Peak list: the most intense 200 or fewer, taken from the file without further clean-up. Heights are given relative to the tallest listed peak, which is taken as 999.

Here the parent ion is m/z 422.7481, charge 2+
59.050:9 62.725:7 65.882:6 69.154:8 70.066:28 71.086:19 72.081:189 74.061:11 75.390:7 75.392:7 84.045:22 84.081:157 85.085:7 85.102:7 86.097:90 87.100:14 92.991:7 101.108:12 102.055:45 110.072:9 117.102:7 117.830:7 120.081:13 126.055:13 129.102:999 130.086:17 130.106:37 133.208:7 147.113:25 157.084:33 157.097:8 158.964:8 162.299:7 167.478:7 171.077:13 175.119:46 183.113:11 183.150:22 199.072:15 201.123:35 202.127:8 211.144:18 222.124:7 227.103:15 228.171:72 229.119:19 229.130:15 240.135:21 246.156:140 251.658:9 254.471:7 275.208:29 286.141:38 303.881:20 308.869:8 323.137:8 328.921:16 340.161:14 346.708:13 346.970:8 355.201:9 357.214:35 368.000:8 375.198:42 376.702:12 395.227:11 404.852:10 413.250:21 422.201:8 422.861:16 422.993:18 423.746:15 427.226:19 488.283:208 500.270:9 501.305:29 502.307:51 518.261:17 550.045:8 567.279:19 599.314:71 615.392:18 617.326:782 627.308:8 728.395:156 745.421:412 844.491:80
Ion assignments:
175.119 → y1 +R
246.156 → y2 +A
375.198 → y3 +E
488.283 → y4 +L
617.326 → y5 +E
745.421 → y6 +K
228.171 → b2 +VK
357.214 → b3 +E
229.130 → y2-NH3
599.314 → y5-H2O
728.395 → y6-NH3
211.144 → b2-NH3
844.491 → precursor
500.270 → int KELE
72.081 → Imm-V
84.045 → Imm-E-H2O
84.081 → Imm-K-NH3
86.097 → Imm-L/I
101.108 → Imm-K
102.055 → Imm-E
85.085 → Imm-K-NH3 isotope
87.100 → Imm-L/I isotope
Matches:
* VKELEAR (0.99)
PTMs: none | Calculated mass: 843.4814 Da | Precursor mass error: +0.3 ppm | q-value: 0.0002 | Protein: A-type ATP synthase subunit I (atpI, A0A060HN12) | Location: 243-249

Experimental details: Biological source: Nitrososphaera viennensis EN76. Conditions of this sample: strain: EN76; material: membrane fraction; medium: freshwater medium with ammonium chloride and pyruvate; setting: continuous bioreactor culture; extract: n-dodecyl-beta-D-maltoside solubilised membrane proteins, gel bands. The protease used was trypsin. For these measurements the instrument was Q Exactive HF. Peaks come from MaxQuant's processed lists, in which most multiply charged fragments are given as 1+.